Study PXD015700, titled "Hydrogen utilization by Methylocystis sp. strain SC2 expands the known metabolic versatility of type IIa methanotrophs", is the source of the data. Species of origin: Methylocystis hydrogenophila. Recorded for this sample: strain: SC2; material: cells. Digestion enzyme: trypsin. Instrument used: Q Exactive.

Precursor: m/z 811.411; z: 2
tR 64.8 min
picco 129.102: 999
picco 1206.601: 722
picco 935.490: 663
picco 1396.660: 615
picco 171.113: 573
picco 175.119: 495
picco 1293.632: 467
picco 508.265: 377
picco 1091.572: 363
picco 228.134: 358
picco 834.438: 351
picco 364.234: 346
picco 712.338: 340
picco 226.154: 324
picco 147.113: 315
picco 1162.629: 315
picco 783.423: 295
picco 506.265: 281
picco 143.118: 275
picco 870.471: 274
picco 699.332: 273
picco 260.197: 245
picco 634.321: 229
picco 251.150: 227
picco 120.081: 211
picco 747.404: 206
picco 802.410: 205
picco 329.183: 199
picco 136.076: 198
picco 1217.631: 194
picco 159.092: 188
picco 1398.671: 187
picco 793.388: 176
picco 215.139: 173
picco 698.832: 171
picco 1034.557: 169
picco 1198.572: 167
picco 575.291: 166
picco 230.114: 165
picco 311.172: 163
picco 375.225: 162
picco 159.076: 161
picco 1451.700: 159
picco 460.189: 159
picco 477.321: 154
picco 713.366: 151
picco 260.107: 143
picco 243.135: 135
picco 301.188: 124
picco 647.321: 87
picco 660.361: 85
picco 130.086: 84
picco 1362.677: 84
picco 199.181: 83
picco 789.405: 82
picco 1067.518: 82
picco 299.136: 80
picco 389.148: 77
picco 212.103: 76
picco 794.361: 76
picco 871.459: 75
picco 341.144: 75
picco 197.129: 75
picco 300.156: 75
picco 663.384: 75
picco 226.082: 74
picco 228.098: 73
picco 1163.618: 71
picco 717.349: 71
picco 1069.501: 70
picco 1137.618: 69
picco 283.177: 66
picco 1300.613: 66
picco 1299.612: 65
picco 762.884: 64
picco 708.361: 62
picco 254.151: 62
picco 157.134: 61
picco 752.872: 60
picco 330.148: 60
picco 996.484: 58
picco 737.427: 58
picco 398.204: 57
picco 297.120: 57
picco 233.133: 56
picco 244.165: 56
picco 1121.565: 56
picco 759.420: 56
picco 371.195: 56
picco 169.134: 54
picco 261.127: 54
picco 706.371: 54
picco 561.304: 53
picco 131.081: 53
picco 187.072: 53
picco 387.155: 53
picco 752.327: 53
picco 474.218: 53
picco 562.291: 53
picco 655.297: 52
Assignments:
| m/z | ion |
|---|---|
| 147.113 | y1 |
| 260.197 | y2 |
| 375.225 | y3 |
| 506.265 | y4 |
| 634.321 | y5 |
| 747.404 | y6 |
| 834.438 | y7 |
| 935.490 | y8 |
| 1034.557 | y9 |
| 1091.572 | y10 |
| 1206.601 | y11 |
| 1293.632 | y12 |
| 647.321 | y12++ |
| 1451.700 | y14 |
| 171.113 | b2 |
| 228.134 | b3 |
| 329.183 | b4 |
| 129.102 | y1-H2O |
| 130.086 | y1-NH3 |
| 717.349 | y14-H2O++ |
| 752.872 | y15-H2O++ |
| 311.172 | b4-H2O |
| 398.204 | b5-H2O |
| 143.118 | a2 |
| 301.188 | a4 |
| 802.410 | p-H2O++ |
| 212.103 | int. AGT-H2O |
| 230.114 | int. AGT |
Top hit: VAGTSN(deam)GVTSLQMDIK (confidence 99%)
Formula: C67H116N18O26S
Precursor neutral mass: 1620.807 Da